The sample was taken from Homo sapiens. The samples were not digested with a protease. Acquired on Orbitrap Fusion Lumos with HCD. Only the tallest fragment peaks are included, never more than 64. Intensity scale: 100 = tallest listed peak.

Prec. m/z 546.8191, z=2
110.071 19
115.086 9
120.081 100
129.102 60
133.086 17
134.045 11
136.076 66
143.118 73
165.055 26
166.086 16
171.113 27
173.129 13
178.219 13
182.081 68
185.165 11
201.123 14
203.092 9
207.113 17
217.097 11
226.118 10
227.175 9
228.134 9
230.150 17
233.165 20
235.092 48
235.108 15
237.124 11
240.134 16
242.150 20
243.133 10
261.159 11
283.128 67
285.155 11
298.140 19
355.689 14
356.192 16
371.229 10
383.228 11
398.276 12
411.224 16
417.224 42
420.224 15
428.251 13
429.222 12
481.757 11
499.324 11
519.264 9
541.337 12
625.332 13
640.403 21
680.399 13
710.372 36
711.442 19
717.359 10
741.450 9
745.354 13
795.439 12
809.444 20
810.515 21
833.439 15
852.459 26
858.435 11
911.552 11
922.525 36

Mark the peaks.
y1 +Y at 182.081, y2 +T at 283.128, y6 at 680.399, y7 +E at 809.444, y8 +I at 922.525, b2 +GI at 171.113, b5 +IEK at 541.337, b7 +GL at 711.442, b8 +V at 810.515, b9 +T at 911.552, a2 at 143.118, IEK internal at 371.229, KGLV internal at 398.276, IEKG internal at 428.251, imm. Y at 136.076

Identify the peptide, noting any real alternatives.
GIIEKGLVTY
Confidence: 99%

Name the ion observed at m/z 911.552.
Ion b9 is the peak at m/z 911.552: the first 9 residues (GIIEKGLVT), charge 1+.

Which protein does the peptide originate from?
CCR4-NOT transcription complex subunit 1 (CNOT1, A5YKK6), residues 919 to 928.